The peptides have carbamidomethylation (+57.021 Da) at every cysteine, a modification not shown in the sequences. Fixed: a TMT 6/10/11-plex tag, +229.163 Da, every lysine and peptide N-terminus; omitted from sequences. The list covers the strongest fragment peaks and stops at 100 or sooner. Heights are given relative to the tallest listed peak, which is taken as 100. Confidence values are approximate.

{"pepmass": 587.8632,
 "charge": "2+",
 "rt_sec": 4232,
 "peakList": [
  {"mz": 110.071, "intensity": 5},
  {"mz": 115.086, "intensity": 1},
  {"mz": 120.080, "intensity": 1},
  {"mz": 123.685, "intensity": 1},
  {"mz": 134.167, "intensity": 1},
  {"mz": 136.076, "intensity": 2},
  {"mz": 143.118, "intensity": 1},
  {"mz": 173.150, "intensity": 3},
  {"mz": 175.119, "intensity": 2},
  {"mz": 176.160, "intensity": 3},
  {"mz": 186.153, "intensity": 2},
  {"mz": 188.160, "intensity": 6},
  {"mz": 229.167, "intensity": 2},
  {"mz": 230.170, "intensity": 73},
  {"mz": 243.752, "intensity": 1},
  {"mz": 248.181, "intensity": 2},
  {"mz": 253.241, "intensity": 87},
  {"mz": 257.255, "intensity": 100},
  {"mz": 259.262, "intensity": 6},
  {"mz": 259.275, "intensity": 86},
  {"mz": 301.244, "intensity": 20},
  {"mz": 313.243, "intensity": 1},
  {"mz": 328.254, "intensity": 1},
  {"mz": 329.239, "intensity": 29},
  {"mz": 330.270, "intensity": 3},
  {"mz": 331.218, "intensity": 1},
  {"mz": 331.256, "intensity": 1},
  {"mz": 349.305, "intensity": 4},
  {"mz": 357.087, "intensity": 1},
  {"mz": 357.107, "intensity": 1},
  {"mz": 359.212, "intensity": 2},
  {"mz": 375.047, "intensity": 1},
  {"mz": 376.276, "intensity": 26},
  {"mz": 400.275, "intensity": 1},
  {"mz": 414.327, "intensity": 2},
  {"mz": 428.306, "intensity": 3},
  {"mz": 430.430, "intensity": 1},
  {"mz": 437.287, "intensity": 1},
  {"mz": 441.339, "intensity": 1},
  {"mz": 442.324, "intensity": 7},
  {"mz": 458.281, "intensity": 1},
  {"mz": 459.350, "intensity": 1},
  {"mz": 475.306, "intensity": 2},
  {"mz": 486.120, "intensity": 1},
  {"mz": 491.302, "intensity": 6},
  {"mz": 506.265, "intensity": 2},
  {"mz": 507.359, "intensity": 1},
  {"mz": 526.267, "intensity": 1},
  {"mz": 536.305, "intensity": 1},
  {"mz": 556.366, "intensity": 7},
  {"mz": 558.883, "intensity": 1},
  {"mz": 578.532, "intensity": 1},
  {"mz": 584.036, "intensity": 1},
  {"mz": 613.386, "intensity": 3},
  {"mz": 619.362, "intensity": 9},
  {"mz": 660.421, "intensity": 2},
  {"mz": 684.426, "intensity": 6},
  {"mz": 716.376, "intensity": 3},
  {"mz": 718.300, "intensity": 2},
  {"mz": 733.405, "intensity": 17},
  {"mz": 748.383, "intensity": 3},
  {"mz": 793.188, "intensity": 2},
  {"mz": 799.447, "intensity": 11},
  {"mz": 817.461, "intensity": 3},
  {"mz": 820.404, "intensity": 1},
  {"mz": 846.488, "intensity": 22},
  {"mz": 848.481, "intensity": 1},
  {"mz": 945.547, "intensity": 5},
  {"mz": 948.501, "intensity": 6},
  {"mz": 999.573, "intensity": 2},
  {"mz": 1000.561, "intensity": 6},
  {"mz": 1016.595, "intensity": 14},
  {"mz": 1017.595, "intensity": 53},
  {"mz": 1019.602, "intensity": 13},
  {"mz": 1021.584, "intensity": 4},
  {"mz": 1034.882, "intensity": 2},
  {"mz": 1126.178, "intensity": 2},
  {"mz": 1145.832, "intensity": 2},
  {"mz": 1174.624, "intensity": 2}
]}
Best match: VINGADK [very high, 99%]
Monoisotopic mass: 1173.7123 Da; Precursor error: -0.4 ppm; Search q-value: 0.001; Taxon: Mytilus galloprovincialis; Observed mass: 1173.712 Da; Order not shown by the fragments: none
Annotated peaks: 230.170 whole tag; 301.244 a(1); 329.239 b(1); 376.276 y(1); 414.327 a(2); 442.324 b(2); 491.302 y(2); 556.366 b(3); 613.386 b(4); 619.362 y(4); 684.426 b(5); 716.376 y(5)-NH3; 733.405 y(5); 799.447 b(6); 846.488 y(6)

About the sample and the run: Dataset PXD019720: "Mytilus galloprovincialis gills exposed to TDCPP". Source species: Mytilus galloprovincialis. For digestion, trypsin was used. The experiment used LTQ Orbitrap Elite as its mass spectrometer.